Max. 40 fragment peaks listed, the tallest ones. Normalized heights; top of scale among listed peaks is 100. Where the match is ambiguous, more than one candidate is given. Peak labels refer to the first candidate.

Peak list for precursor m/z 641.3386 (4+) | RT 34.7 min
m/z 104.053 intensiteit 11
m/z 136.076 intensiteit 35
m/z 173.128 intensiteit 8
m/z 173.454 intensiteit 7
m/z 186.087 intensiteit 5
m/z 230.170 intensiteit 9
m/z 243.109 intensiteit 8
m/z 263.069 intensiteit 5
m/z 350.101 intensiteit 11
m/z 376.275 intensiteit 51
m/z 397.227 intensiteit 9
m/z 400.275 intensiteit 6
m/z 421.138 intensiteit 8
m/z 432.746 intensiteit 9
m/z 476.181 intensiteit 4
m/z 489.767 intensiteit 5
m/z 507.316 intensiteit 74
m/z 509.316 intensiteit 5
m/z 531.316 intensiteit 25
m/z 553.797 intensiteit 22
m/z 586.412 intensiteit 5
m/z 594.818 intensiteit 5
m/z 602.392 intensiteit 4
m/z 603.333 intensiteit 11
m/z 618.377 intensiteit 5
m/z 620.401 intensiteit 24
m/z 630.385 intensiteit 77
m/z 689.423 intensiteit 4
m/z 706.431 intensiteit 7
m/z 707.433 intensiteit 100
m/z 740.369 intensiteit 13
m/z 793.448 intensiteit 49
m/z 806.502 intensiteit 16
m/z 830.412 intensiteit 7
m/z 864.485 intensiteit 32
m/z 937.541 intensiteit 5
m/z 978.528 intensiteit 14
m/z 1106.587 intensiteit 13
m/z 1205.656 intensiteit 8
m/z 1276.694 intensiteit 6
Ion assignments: 707.433 y4, 630.385 b4, 507.316 y2, 376.275 y1, 793.448 b5, 136.076 Imm-Y, 864.485 b6, 531.316 b3, 620.401 y3, 806.502 y5, 978.528 b7, 1106.587 b8, 104.053 Imm-M, 350.101 internal SDM(ox), 230.170 whole tag, 1205.656 b9, 421.138 internal ASDM(ox), 243.109 internal NQ, 1276.694 b10, 400.275 b2, 937.541 y6, 186.087 internal AN, 263.069 internal DM(ox), 602.392 y3-H2O, 689.423 y4-H2O
Proposed peptides: {"(tmt)-GLMVYANQVASDM(ox)MVSLMK(tmt)": "90%", "(tmt)-GLMVYANQVASDMM(ox)VSLMK(tmt)": "10%"}
Modified residues: a TMT 6/10/11-plex tag on the N-terminus, oxidation on M13 and a TMT 6/10/11-plex tag on K19
Mass error: +4.7 ppm
Matched intensity: 83%
Protein: A-kinase anchor protein 4 (AKAP4, Q5JQC9)
Position in protein: 332-350
Protein's organism: Homo sapiens

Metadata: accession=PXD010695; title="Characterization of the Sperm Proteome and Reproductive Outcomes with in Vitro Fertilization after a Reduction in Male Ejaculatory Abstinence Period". The sample comes from Homo sapiens. Proteolysis was carried out with trypsin. For these measurements the instrument was Orbitrap Fusion and fragmentation was done by HCD.